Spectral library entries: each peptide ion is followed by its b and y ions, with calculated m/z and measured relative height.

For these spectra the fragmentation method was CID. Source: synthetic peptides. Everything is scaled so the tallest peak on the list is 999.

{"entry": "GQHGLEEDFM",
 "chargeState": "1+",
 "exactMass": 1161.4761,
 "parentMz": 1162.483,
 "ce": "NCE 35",
 "mass": [1105.462, 1013.432, 977.403, 866.364, 840.344, 783.323, 751.337, 670.239, 622.294, 541.196, 493.252, 412.154, 380.168],
 "ab": [2, 999, 704, 518, 42, 17, 238, 6, 172, 18, 89, 1, 18],
 "ion": ["y9", "b9", "y8", "b8", "y7", "y6", "b7", "y5", "b6", "y4", "b5", "y3", "b4"]}

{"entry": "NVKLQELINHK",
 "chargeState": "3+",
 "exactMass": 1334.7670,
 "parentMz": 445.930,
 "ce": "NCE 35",
 "mass": [1052.610, 994.568, 938.567, 881.484, 825.483, 753.425, 712.399, 624.383, 611.369, 595.338, 583.356, 561.835, 511.299, 497.788, 455.298, 413.245, 398.215, 377.216, 356.703, 342.214, 312.695, 292.182, 284.172, 256.153, 228.152, 214.119, 147.113],
 "ab": [3, 7, 3, 6, 34, 55, 158, 91, 339, 50, 31, 999, 291, 181, 13, 40, 126, 17, 38, 7, 150, 13, 27, 24, 6, 62, 13],
 "ion": ["b9", "y8", "b8", "y7", "b7", "y6", "b6", "y5", "y10++", "b10++", "b5", "y9++", "y4", "y8++", "b4", "b7++", "y3", "y6++", "b6++", "b3", "y5++", "b5++", "y2", "y4++", "b4++", "b2", "y1"]}

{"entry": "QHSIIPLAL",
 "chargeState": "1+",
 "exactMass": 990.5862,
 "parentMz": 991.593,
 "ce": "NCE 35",
 "mass": [863.535, 860.499, 789.462, 726.476, 676.378, 639.444, 579.325, 526.360, 466.241, 413.276, 353.157],
 "ab": [23, 733, 200, 42, 21, 37, 999, 159, 73, 612, 6],
 "ion": ["y8", "b8", "b7", "y7", "b6", "y6", "b5", "y5", "b4", "y4", "b3"]}

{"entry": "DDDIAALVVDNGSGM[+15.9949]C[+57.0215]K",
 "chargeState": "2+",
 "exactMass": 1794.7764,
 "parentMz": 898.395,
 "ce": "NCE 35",
 "mass": [1649.678, 1489.647, 1450.703, 1342.612, 1337.619, 1285.591, 1266.582, 1198.559, 1195.545, 1141.537, 1082.460, 1027.494, 983.392, 912.467, 884.324, 840.882, 813.399, 783.369, 769.297, 725.855, 714.330, 669.313, 655.254, 633.794, 601.246, 598.276, 598.232, 530.209, 511.200, 492.200, 459.172, 454.179, 346.088, 307.143],
 "ab": [30, 101, 1, 30, 128, 128, 150, 98, 241, 82, 658, 84, 999, 237, 649, 39, 831, 20, 238, 16, 482, 44, 196, 4, 230, 155, 155, 77, 198, 1, 51, 65, 46, 100],
 "ion": ["b16", "b15", "y14", "b14", "y13", "b13", "y12", "b12", "y11", "b11", "y10", "b10", "y9", "b9", "y8", "y16++", "b8", "y15++", "y7", "y14++", "b7", "y13++", "y6", "y12++", "b6", "y11++", "y5", "b5", "y4", "y9++", "b4", "y3", "b3", "y2"]}

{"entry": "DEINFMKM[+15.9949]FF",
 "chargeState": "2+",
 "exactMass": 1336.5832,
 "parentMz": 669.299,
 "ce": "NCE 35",
 "mass": [1222.563, 1172.511, 1093.521, 1025.443, 980.437, 878.408, 866.394, 750.313, 719.326, 619.272, 611.785, 588.285, 586.759, 547.264, 513.225, 490.722, 472.204, 460.190, 360.166, 358.161, 313.155, 245.077],
 "ab": [2, 548, 84, 999, 504, 166, 291, 294, 417, 410, 102, 441, 981, 214, 692, 16, 108, 126, 6, 116, 284, 175],
 "ion": ["y9", "b9", "y8", "b8", "y7", "b7", "y6", "b6", "y5", "b5", "y9++", "y4", "b9++", "y8++", "b8++", "y7++", "b4", "y3", "y5++", "b3", "y2", "b2"]}